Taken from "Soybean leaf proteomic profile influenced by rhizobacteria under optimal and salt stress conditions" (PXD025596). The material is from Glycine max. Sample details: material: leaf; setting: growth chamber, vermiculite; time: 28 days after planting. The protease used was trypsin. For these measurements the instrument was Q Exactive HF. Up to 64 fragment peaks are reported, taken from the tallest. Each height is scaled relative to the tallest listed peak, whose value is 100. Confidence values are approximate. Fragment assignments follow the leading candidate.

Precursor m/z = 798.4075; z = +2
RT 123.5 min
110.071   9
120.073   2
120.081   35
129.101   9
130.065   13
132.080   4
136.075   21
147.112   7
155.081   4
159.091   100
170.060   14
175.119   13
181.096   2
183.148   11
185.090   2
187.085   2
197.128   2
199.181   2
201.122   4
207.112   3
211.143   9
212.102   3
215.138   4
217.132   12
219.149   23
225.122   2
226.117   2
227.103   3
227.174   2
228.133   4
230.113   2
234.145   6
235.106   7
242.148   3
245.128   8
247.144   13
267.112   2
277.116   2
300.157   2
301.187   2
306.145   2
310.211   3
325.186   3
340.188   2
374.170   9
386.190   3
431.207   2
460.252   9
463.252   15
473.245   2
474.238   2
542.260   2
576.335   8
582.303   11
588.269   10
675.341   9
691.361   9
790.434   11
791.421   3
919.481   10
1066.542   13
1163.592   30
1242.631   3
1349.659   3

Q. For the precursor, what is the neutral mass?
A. 1594.800 Da; that is (m/z − 1.00728) times 2.

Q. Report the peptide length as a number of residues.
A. 13 amino acid residues.

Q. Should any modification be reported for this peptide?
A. Negative.

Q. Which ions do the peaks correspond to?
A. y1 at 147.112; y2 at 234.145; y4 at 463.252; y5 at 576.335; y6 at 691.361; y7 at 790.434; y8 at 919.481; y9 at 1066.542; y10 at 1163.592; y10^2 at 582.303; y11 at 1349.659; y11^2 at 675.341; b2 at 247.144; y1-H2O at 129.101; a2 at 219.149; internal IT-H2O at 197.128; internal TQ-H2O at 212.102; internal IT at 215.138; internal PF-CO at 217.132; internal TQ at 230.113; internal PF at 245.128; internal FE at 277.116; internal PFE at 374.170; internal WPF at 431.207; internal PFEVD at 588.269; imm(F) at 120.081; imm(W) at 159.091

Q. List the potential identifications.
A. FVWPFEVDITQSK
Posterior probability: 99%

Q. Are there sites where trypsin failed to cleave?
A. Zero.

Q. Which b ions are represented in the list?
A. b2.

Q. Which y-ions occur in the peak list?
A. y1, y2, y4, y5, y6, y7, y8, y9, y10 and y11.